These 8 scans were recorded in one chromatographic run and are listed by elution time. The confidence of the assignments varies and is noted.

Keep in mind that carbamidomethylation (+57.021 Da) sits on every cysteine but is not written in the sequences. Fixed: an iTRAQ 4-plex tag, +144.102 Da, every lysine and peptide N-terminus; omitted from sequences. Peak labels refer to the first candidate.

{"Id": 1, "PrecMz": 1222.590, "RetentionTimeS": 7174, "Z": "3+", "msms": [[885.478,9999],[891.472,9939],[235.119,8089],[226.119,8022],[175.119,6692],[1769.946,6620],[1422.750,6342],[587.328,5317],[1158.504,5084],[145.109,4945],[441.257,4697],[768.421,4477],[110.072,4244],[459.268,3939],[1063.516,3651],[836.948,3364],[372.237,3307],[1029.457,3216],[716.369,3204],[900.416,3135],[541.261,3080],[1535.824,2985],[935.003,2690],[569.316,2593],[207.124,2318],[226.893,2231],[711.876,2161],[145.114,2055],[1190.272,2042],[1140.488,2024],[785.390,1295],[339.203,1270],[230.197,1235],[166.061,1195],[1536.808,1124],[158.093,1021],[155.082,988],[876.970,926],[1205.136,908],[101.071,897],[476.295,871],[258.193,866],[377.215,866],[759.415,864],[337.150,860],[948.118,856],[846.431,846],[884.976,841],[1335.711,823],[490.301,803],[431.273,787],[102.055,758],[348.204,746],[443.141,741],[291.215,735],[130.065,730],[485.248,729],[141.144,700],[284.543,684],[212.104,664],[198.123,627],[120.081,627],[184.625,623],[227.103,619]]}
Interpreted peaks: y1 = 175.119, y3 = 377.215, y4 = 490.301, y8 = 891.472, y10 = 1063.516, y11 = 1335.711, y12 = 1422.750, y12(2+) = 711.876, y13 = 1535.824, y13(2+) = 768.421, y14(2+) = 836.948, y15 = 1769.946, y15(2+) = 885.478, y16(2+) = 935.003, y21(2+) = 1205.136, b1 = 258.193, b2 = 372.237, b3 = 459.268, b4 = 587.328, b5 = 716.369, y1-NH3 = 158.093, y13-H2O(2+) = 759.415, y15-NH3(2+) = 876.970, b3-H2O = 441.257, b4-H2O = 569.316, b6-H3PO4 = 785.390, b7-H3PO4 = 900.416, b8-H3PO4 = 1029.457, b9-H3PO4 = 1158.504, a1 = 230.197, a3 = 431.273, internal PQ-CO = 198.123, internal PH-CO = 207.124, internal PQ = 226.119, internal EP = 227.103, internal PH = 235.119, internal PQI = 339.203, internal PHI = 348.204, internal PQISD = 541.261, immonium Q = 101.071, immonium E = 102.055, immonium H = 110.072, tag ion = 145.109
Top hit: LNSQES[Phospho]DEEPQISDVPHISKGDMAAQITTR at M+1, near certain, 98%
Mods: phosphorylation on S6
Taxon: Mus musculus
Measured neutral mass: 3664.748 Da (M+1 peak)
Order taken from the database: S6-E9, P10-D14, G21-D22, M23-Q26

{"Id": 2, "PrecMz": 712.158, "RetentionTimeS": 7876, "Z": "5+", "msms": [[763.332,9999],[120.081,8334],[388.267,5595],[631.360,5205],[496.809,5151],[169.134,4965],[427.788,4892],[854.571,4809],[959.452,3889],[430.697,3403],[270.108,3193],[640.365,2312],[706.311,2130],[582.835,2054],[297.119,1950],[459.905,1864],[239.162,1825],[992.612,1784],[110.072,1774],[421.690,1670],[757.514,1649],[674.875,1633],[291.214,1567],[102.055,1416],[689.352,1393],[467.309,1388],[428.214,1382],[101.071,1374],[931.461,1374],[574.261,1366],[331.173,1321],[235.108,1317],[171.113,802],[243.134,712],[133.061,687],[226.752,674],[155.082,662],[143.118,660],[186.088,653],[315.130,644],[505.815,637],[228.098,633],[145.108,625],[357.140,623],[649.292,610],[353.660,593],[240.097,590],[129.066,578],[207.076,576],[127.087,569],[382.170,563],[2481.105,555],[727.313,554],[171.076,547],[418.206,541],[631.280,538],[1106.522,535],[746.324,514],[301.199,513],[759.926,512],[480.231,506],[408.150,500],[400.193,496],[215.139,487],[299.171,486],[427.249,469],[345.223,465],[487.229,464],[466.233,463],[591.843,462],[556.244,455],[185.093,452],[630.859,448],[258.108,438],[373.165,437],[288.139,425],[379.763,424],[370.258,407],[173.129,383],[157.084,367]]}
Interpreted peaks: y1 = 291.214, y2 = 388.267, y4 = 757.514, y5 = 854.571, y5(2+) = 427.788, y10(2+) = 689.352, y10(3+) = 459.905, b2 = 331.173, b3 = 418.206, b6 = 649.292, b7 = 706.311, b8 = 763.332, b10 = 959.452, b11 = 1106.522, y2-H2O = 370.258, y7-H3PO4(2+) = 505.815, y9-H3PO4(2+) = 591.843, y10-H3PO4(2+) = 640.365, b3-H2O = 400.193, b4-H2O = 487.229, b5-H2O = 574.261, b6-H2O = 631.280, a10 = 931.461, internal GP-CO = 127.087, internal GI-CO = 143.118, internal GP = 155.082, internal GI = 171.113, internal SP = 185.093, internal QG = 186.088, internal LE-CO = 215.139, internal FS = 235.108, internal EQ-H2O = 240.097, internal LE = 243.134, internal EQ = 258.108, internal PGD = 270.108, internal EQG-H2O = 297.119, internal QGL = 299.171, internal EQG = 315.130, internal SPGD = 357.140, internal LEQG = 428.214, internal PPK = 467.309, immonium Q = 101.071, immonium E = 102.055, immonium F = 120.081, tag ion = 145.108
Top hit: ADSSSGGGPVFSSTGILEQGLSPGDSS[Phospho]PPKPK at M+1, toss-up, 60% or ADSSSGGGPVFSSTGILEQGLSPGDS[Phospho]SPPKPK at M+1, long shot, 30%
Too few site-determining ions to place the modification firmly.
Taxon: Mus musculus
Measured neutral mass: 3555.754 Da (M+1 peak)

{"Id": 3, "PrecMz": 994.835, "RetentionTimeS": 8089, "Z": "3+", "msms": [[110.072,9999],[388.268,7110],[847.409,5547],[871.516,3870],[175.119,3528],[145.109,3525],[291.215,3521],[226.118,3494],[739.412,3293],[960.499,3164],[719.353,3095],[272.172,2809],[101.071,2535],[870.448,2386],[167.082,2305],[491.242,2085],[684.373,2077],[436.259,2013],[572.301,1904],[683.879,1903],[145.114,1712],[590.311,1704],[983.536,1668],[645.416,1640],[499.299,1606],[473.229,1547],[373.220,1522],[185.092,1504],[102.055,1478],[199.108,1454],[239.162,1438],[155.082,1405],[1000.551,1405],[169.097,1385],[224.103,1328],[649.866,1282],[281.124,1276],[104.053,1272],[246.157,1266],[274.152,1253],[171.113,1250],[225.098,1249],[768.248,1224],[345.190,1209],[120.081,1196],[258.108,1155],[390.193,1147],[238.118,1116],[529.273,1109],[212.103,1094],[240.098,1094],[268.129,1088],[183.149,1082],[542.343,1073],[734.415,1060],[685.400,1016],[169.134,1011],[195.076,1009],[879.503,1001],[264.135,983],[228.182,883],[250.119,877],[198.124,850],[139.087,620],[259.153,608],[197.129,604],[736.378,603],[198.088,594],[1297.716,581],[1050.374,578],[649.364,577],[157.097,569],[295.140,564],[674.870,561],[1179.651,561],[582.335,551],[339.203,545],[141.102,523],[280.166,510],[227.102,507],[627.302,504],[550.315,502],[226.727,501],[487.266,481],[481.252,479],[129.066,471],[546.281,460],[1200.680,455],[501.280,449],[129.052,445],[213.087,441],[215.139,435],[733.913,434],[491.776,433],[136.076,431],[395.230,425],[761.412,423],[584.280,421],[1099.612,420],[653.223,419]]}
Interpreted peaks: y1 = 175.119, y3 = 373.220, y4 = 645.416, y6 = 871.516, y6(2+) = 436.259, y7 = 1000.551, y8 = 1099.612, y8(2+) = 550.315, y9 = 1200.680, y10 = 1297.716, y10(2+) = 649.364, b1 = 259.153, b2 = 390.193, b3 = 491.242, b4 = 590.311, b5 = 719.353, b6 = 847.409, b7 = 960.499, y7-NH3 = 983.536, y7-H2O(2+) = 491.776, y11-H3PO4(2+) = 683.879, b3-H2O = 473.229, b4-H2O = 572.301, internal PEK = 499.299, immonium Q = 101.071, immonium E = 102.055, immonium M = 104.053, tag ion = 145.109, y10(2+)+i = 649.866
Top hit: NMTVEQLLTGSPTS[Phospho]PTVEPEKPTR at M+2, likely, 75% or NMTVEQLLTGS[Phospho]PTSPTVEPEKPTR at M+2, long shot, 15% or NMTVEQLLT[Phospho]GSPTSPTVEPEKPTR at M+2, long shot, 5%
Too few site-determining ions to place the modification firmly.
Taxon: Mus musculus
Measured neutral mass: 2981.483 Da (M+2 peak)

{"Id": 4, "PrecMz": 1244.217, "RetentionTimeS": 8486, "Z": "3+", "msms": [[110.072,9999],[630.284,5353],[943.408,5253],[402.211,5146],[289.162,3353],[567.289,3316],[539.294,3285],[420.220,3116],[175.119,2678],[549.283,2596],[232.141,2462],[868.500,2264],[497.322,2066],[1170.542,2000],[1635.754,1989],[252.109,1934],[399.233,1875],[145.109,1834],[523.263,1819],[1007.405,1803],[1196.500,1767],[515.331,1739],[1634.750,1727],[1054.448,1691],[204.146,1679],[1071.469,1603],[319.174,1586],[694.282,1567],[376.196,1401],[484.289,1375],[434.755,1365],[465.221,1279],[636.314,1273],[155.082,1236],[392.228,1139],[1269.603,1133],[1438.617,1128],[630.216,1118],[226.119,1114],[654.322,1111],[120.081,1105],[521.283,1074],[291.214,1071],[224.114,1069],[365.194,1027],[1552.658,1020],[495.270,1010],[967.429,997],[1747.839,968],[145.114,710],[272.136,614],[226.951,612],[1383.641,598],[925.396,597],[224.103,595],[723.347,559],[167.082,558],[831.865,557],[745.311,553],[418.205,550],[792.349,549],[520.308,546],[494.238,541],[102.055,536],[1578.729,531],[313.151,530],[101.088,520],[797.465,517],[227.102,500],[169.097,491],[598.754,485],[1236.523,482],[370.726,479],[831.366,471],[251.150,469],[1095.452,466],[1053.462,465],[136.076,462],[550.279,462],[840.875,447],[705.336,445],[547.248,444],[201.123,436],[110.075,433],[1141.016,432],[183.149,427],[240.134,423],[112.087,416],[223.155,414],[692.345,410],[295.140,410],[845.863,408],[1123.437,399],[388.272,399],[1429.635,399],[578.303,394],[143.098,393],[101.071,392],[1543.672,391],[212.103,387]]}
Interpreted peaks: y1 = 175.119, y2 = 289.162, y3 = 418.205, y4 = 547.248, y5 = 694.282, y8 = 1007.405, b1 = 232.141, b2 = 319.174, b3 = 420.220, b4 = 567.289, b5 = 654.322, y2-NH3 = 272.136, y5-CH4SO = 630.284, y6-CH4SO = 745.311, y8-CH4SO = 943.408, y9-CH4SO = 1071.469, y10-CH4SO = 1170.542, y11-CH4SO = 1269.603, y12-CH4SO = 1383.641, y12-H2O = 1429.635, y15-CH4SO = 1634.750, y15-H2O(2+) = 840.875, y16-CH4SO = 1747.839, b3-H2O = 402.211, b4-H2O = 549.283, b5-H2O = 636.314, b6-H3PO4 = 723.347, a1 = 204.146, a3 = 392.228, a4 = 539.294, internal GGH = 252.109, internal NHL = 365.194, internal IENH = 494.238, immonium Q = 101.071, immonium E = 102.055, immonium H = 110.072, immonium R-NH3 = 112.087, immonium F = 120.081, tag ion = 145.109, y15-CH4SO+i = 1635.754
Top hit: SSTFSS[Phospho]FDNDIENHLIGGHNVVQPTDM[Oxidation]EENR at M+1, likely, 70% or SSTFSS[Phospho]FDNDIEN[Deamidated]HLIGGHNVVQPTDM[Oxidation]EENR, long shot, 5% or SSTFSS[Phospho]FDN[Deamidated]DIENHLIGGHNVVQPTDM[Oxidation]EENR, long shot, 5%
The 1 Da shift has two readings: isotope or deamidation.
Measured neutral mass: 3729.629 Da (M+1 peak)

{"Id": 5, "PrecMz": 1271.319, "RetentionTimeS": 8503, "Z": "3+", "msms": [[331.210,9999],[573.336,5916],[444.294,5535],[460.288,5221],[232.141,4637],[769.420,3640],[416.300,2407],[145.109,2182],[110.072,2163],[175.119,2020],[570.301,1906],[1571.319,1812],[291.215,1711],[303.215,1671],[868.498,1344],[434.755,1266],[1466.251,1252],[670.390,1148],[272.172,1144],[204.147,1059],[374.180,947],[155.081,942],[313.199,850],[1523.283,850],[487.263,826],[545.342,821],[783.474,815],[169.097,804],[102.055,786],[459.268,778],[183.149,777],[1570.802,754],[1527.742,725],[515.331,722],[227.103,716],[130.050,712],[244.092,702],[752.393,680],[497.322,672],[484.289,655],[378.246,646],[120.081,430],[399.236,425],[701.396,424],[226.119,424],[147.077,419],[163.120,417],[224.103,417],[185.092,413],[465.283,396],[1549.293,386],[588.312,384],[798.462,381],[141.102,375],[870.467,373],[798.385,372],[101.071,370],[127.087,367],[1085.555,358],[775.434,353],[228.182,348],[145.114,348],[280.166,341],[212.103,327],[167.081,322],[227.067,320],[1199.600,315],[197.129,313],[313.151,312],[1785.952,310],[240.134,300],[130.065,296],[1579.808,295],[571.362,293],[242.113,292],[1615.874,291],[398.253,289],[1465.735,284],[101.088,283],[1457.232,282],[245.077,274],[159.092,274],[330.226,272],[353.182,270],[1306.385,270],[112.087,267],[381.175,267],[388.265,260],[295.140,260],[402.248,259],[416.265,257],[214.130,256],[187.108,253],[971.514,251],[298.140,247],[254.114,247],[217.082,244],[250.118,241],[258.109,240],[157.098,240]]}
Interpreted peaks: y1 = 175.119, y4 = 460.288, y7 = 769.420, y8 = 870.467, y9 = 971.514, y10 = 1085.555, y11 = 1199.600, b1 = 232.141, b2 = 331.210, b3 = 444.294, b4 = 573.336, b5 = 670.390, b6 = 783.474, b13(2+) = 775.434, y7-NH3 = 752.393, y15-H3PO4(2+) = 798.385, y28-H3PO4(2+) = 1465.735, y30-H3PO4(2+) = 1570.802, b2-H2O = 313.199, a1 = 204.147, a2 = 303.215, a3 = 416.300, a4 = 545.342, internal SP-CO = 157.098, internal SP-H2O = 167.081, internal SP = 185.092, internal PV = 197.129, internal EP = 227.103, internal EN = 244.092, internal PPDA = 381.175, immonium E = 102.055, immonium R-NH3 = 112.087, tag ion = 145.109
Top hit: SVIEPLPVTPTRDVATSPIS[Phospho]PTENNTTPPDALTR at M+1, toss-up, 50% or SVIEPLPVTPTRDVATSPISPT[Phospho]ENNTTPPDALTR at M+1, long shot, 20% or SVIEPLPVTPTRDVATS[Phospho]PISPTENNTTPPDALTR at M+1, long shot, 15%
Too few site-determining ions to place the modification firmly.
Taxon: Mus musculus
Measured neutral mass: 3810.935 Da (M+1 peak)

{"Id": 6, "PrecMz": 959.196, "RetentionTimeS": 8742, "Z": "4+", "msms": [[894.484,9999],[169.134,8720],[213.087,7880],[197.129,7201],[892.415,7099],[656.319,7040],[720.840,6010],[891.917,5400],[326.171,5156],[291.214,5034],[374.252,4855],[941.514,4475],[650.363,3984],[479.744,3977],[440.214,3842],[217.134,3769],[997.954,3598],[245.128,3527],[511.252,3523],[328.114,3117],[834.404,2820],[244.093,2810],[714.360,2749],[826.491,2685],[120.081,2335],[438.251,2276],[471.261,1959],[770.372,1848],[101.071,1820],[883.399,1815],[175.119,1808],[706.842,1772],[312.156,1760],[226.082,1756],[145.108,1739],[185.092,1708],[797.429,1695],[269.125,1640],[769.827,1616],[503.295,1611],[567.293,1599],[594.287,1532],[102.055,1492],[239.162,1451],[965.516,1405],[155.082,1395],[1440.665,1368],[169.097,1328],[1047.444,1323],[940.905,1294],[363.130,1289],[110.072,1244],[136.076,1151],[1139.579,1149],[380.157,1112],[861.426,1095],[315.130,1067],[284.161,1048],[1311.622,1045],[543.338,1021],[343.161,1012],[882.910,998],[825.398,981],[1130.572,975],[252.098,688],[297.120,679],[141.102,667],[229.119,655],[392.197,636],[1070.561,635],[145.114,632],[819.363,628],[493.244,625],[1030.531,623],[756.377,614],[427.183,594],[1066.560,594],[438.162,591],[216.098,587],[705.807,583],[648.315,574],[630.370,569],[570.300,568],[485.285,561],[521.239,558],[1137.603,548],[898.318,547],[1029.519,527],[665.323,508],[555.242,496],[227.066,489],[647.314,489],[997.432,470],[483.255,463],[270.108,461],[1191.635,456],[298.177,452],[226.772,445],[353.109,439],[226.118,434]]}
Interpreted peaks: y1 = 291.214, y2 = 438.251, y3 = 567.293, y4 = 714.360, y5 = 861.426, y6(2+) = 479.744, y7 = 1029.519, y8 = 1130.572, b3 = 543.338, b4 = 630.370, b6 = 826.491, b7 = 941.514, b7(2+) = 471.261, b8 = 1070.561, b12(2+) = 769.827, b13(2+) = 819.363, b14(2+) = 883.399, b15(2+) = 940.905, y2-CH4SO = 374.252, y3-CH4SO = 503.295, y4-CH4SO = 650.363, y5-CH4SO = 797.429, y6-CH4SO = 894.484, y7-CH4SO = 965.516, y9-CH4SO = 1137.603, b9-H3PO4 = 1139.579, b9-H3PO4(2+) = 570.300, b11-H3PO4 = 1311.622, b11-H3PO4(2+) = 656.319, b12-H3PO4 = 1440.665, b12-H3PO4(2+) = 720.840, b13-H3PO4(2+) = 770.372, b14-H3PO4(2+) = 834.404, b15-H3PO4(2+) = 891.917, b17-H3PO4(2+) = 997.954, internal SPV = 284.161, internal ENA-H2O = 297.120, internal PVD = 312.156, internal ENA = 315.130, internal PVE = 326.171, internal DPD = 328.114, internal VQD = 343.161, internal PFF = 392.197, internal DPDV = 427.183, internal VQDP = 440.214, internal PVENA = 511.252, internal PFFE = 521.239, immonium Q = 101.071, immonium E = 102.055, immonium F = 120.081, tag ion = 145.108, b15-H3PO4(2+)+i = 892.415, y7+i = 1030.531
Top hit: LERSPVDES[Phospho]GDEVQDPDVPVENATAPFFEM[Oxidation]K at M+2, likely, 80% or LERSPVDES[Phospho]GDEVQDPDVPVEN[Deamidated]ATAPFFEM[Oxidation]K at M+1, long shot, 15%
The 1 Da shift has two readings: isotope or deamidation.
Measured neutral mass: 3832.755 Da (M+2 peak)

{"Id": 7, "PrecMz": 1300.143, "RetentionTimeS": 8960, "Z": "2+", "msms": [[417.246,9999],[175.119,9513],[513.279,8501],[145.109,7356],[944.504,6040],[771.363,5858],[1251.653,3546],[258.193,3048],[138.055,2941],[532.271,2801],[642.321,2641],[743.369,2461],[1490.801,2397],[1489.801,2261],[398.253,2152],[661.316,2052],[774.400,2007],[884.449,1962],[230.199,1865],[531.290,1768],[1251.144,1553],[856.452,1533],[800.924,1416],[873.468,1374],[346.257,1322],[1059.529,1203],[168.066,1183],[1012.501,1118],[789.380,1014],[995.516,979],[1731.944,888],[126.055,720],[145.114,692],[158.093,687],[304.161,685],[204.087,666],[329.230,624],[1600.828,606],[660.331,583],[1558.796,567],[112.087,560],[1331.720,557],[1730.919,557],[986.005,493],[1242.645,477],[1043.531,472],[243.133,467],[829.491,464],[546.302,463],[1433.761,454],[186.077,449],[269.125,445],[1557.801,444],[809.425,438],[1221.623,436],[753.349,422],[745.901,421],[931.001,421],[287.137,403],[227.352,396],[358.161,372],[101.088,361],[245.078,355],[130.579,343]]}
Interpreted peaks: y1 = 175.119, y2 = 304.161, y3 = 417.246, y4 = 532.271, y5 = 661.316, y6 = 774.400, y7 = 873.468, y8 = 944.504, y9 = 1059.529, y10 = 1331.720, b1 = 258.193, b2 = 329.230, b4 = 531.290, b5 = 660.331, b6 = 789.380, y1-NH3 = 158.093, y2-NH3 = 287.137, y16-H3PO4(2+) = 986.005, y17-H3PO4(2+) = 1043.531, b3-H2O = 398.253, b4-H2O = 513.279, b5-H2O = 642.321, b6-H2O = 771.363, b7-H2O = 884.449, b8-H2O = 1012.501, b12-H3PO4 = 1557.801, a1 = 230.199, p-H3PO4(2+) = 1251.144, internal EI = 243.133, internal DE = 245.078, internal IQ[Deamidated]D = 358.161, immonium R-NH3 = 112.087, tag ion = 145.109, p-H3PO4(2+)+i = 1251.653, b12-H3PO4+i = 1558.796
Top hit: IASDEEIQGT[Phospho]KDAVIQ[Deamidated]DLER, very likely, 90%
Mods: phosphorylation on T10 and deamidation on Q16
Measured neutral mass: 2598.271 Da
Order taken from the database: S3-D4, I7-T10

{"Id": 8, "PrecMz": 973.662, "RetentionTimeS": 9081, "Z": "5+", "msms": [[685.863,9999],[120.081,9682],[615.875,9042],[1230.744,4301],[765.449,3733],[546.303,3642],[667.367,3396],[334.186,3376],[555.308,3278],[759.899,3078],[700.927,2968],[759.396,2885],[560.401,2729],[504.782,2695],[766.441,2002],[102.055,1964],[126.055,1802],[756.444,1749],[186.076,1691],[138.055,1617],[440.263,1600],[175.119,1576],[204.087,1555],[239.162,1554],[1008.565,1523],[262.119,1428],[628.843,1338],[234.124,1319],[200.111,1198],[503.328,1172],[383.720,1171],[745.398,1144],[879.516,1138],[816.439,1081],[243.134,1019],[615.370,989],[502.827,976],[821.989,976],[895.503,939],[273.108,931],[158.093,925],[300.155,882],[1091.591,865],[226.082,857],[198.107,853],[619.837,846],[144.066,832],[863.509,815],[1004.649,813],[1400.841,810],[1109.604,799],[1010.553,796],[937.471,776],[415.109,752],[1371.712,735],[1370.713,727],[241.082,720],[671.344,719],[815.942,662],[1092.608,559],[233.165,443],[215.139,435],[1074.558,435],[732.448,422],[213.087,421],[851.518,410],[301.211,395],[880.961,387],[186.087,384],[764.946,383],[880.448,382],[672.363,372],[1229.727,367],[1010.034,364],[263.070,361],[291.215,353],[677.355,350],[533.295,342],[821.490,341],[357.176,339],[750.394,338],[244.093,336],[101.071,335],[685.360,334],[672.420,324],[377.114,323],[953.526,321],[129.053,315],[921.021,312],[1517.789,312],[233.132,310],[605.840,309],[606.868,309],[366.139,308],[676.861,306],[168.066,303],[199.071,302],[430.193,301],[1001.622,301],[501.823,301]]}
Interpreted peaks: y1 = 175.119, y3 = 560.401, y6 = 1004.649, y6(2+) = 502.827, y8 = 1230.744, y8(2+) = 615.875, y9(2+) = 672.420, y10 = 1400.841, y10(2+) = 700.927, y11(2+) = 765.449, y12(2+) = 821.989, y13(2+) = 895.503, y15(2+) = 1010.034, y16(2+) = 1074.558, b1 = 301.211, b5 = 667.367, b5(2+) = 334.186, b6 = 766.441, b6(2+) = 383.720, b7 = 879.516, b7(2+) = 440.263, b8 = 1008.565, b8(2+) = 504.782, b9 = 1109.604, b9(2+) = 555.308, b10(2+) = 628.843, b11 = 1370.713, b11(2+) = 685.863, b12 = 1517.789, b12(2+) = 759.396, b13(2+) = 815.942, b14(2+) = 880.448, b15(2+) = 937.471, y1-NH3 = 158.093, y8-H2O(2+) = 606.868, y11-H2O(2+) = 756.444, y13-CH4SO(2+) = 863.509, b9-H2O = 1091.591, b9-H2O(2+) = 546.303, b10-H2O(2+) = 619.837, b11-H2O(2+) = 676.861, b11-NH3(2+) = 677.355, b12-H2O(2+) = 750.394, a7 = 851.518, internal NA = 186.087, internal LE-CO = 215.139, internal EN-H2O = 226.082, internal FN-CO = 234.124, internal LE = 243.134, internal EN = 244.093, internal FN = 262.119, internal DM[Oxidation] = 263.070, internal IEG = 300.155, internal LEN = 357.176, internal NDM[Oxidation] = 377.114, internal PEGKD = 671.344, immonium E = 102.055, immonium F = 120.081, y6(2+)+i = 503.328, b12(2+)+i = 759.899, b13(2+)+i = 816.439, b11+i = 1371.712
Top hit: RPPGDVLETFNFLENADDS[Phospho]DEEENDM[Oxidation]IEGIPEGKDKLR at M+2, very likely, 85% or RPPGDVLETFNFLENADDS[Phospho]DEEEN[Deamidated]DM[Oxidation]IEGIPEGKDKLR at M+1, long shot, 5% or RPPGDVLETFNFLEN[Deamidated]ADDS[Phospho]DEEENDM[Oxidation]IEGIPEGKDKLR at M+1, long shot, 5%
The 1 Da shift has two readings: isotope or deamidation.
Mods: phosphorylation on S19 and oxidation on M26
Taxon: Mus musculus
Measured neutral mass: 4863.274 Da (M+2 peak)
Order taken from the database: P2-D5, A16-E22, N24-D25, P31-E32, G33-D35, K36-L37

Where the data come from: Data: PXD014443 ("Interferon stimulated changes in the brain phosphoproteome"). The sample material stems from Mus musculus. The sample: material: primary astrocytes; extract: singly phosphorylated peptides; fraction: 2. Cleaved with trypsin. Run on Q Exactive.